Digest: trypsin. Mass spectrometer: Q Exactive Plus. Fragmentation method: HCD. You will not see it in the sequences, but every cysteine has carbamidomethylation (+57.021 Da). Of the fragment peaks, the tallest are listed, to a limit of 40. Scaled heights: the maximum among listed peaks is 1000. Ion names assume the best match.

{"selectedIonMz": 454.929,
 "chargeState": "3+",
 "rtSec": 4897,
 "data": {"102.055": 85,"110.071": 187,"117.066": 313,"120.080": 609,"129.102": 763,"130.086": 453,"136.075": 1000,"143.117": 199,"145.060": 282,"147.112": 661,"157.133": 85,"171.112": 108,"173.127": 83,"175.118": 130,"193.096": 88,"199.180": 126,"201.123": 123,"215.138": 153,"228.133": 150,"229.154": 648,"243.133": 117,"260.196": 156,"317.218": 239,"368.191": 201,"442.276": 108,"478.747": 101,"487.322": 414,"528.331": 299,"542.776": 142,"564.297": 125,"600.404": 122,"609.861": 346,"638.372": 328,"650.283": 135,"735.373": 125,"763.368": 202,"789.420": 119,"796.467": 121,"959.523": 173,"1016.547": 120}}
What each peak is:
mz,ion
147.112,y1 +K
260.196,y2 +L
317.218,y3 +G
487.322,y5 +GL
600.404,y6 +I
528.331,y10 2+
609.861,y11 2+ +Y
638.372,y12 2+ +G
145.060,b2 +SG
650.283,b6
763.368,b7 +L
129.102,y1-H2O
130.086,y1-NH3
117.066,a2
735.373,a7
143.117,internal IG-CO
171.112,internal IG
215.138,internal EL-CO
228.133,internal GLG
243.133,internal EL
102.055,Imm-E
136.075,Imm-Y
Possible identities:
* SGYGRELIGLGLK - 0.99
Molecular formula: C61H103N17O18
Calculated mass: 1361.7667 Da
Measured neutral mass: 1361.765 Da
Residues the ladder does not order: G4-E6, G9-L10